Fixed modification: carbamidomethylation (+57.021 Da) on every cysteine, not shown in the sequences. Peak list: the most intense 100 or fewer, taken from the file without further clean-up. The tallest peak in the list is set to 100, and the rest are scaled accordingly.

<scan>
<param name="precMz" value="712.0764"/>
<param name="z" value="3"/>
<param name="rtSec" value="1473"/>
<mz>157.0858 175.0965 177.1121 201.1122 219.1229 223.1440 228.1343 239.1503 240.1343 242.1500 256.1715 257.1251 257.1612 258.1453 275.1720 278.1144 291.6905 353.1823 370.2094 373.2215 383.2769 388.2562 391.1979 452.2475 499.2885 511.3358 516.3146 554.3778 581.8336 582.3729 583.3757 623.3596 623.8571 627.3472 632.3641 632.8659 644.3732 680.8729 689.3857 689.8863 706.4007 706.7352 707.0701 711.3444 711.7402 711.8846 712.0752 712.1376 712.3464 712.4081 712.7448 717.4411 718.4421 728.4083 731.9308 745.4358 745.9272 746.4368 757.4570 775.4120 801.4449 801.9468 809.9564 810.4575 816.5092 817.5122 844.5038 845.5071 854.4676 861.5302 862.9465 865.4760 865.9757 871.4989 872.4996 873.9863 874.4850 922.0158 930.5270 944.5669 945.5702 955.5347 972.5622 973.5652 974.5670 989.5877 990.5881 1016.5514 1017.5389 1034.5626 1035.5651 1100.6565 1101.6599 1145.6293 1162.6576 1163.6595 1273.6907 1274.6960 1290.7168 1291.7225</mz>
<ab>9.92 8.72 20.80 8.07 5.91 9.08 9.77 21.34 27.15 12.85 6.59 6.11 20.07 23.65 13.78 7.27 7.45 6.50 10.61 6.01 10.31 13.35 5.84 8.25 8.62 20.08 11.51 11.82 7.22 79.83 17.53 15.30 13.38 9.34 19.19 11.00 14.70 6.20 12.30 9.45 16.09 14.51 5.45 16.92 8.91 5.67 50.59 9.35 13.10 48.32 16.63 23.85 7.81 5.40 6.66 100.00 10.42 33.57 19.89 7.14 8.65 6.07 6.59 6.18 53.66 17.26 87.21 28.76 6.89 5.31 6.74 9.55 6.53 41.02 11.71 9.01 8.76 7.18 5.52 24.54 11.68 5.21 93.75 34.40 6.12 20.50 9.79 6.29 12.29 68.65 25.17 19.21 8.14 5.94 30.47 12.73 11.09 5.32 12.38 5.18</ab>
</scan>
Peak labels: 275.1720 is y2 +QK; 388.2562 is y3 +L; 516.3146 is y4 +Q; 644.3732 is y5 +Q; 757.4570 is y6 +L; 871.4989 is y7 +N; 1034.5626 is y8 +Y; 1162.6576 is y9 +K; 581.8336 is y9^2; 1290.7168 is y10 +Q; 383.2769 is b3 +RLI; 511.3358 is b4 +Q; 256.1715 is b4^2; 582.3729 is b5 +A; 291.6905 is b5^2; 745.4358 is b6 +Y; 373.2215 is b6^2; 844.5038 is b7 +V; 972.5622 is b8 +Q; 1100.6565 is b9 +K; 632.3641 is b10^2 +Y; 689.3857 is b11^2 +N; 745.9272 is b12^2 +L; 809.9564 is b13^2 +Q; 873.9863 is b14^2 +Q; 930.5270 is b15^2 +L; 257.1612 is y2-18; 258.1453 is y2-17; 499.2885 is y4-17; 627.3472 is y5-17; 854.4676 is y7-17; 1017.5389 is y8-17; 1145.6293 is y9-17; 1273.6907 is y10-17; 728.4083 is b6-17; 955.5347 is b8-17; 623.3596 is b10-18^2; 680.8729 is b11-17^2; 801.4449 is b13-17^2; 865.4760 is b14-17^2; 922.0158 is b15-17^2; 554.3778 is a5; 717.4411 is a6; 816.5092 is a7; 944.5669 is a8; 706.4007 is parent-17^3; 712.0752 is parent^3; 228.1343 is VQ internal; 242.1500 is IQ internal; 257.1251 is QQ internal; 278.1144 is YN internal; 370.2094 is LQQ internal; 391.1979 is YVQ internal; 583.3757 is b5+i; 623.8571 is b10-18^2+i; 632.8659 is b10^2+i; 689.8863 is b11^2+i; 706.7352 is parent-17^3+i; 707.0701 is parent-17^3+2i; 712.4081 is parent^3+i; 712.7448 is parent^3+2i; 718.4421 is a6+i; 746.4368 is b6+i; 801.9468 is b13-17^2+i; 810.4575 is b13^2+i; 817.5122 is a7+i; 845.5071 is b7+i; 865.9757 is b14-17^2+i; 872.4996 is y7+i; 874.4850 is b14^2+i; 945.5702 is a8+i; 973.5652 is b8+i; 974.5670 is b8+2i; 1035.5651 is y8+i; 1101.6599 is b9+i; 1163.6595 is y9+i; 1274.6960 is y10-17+i; 1291.7225 is y10+i
Peptide call: RLIQAYVQKYNLQQLQK
Reliability: very high, 99%
Modified residues: none
Formula: C97H160N28O26
Calculated mass: 2133.2059 Da
Error: +0.7 ppm
Backbone bonds with an ion: 13 of 16
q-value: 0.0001
Order taken from the database: R1-I3, Q16-K17

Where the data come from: Taxon: Drosophila melanogaster. Sample conditions: material: ovary; genotype: transgenic Zucchini-TurboID; treatment: bait: Zucchini-TurboID; extract: streptavidin-enriched biotinylated peptides. Peptides were generated by digestion with trypsin. Instrument used: Orbitrap Eclipse. Fragmentation used: HCD.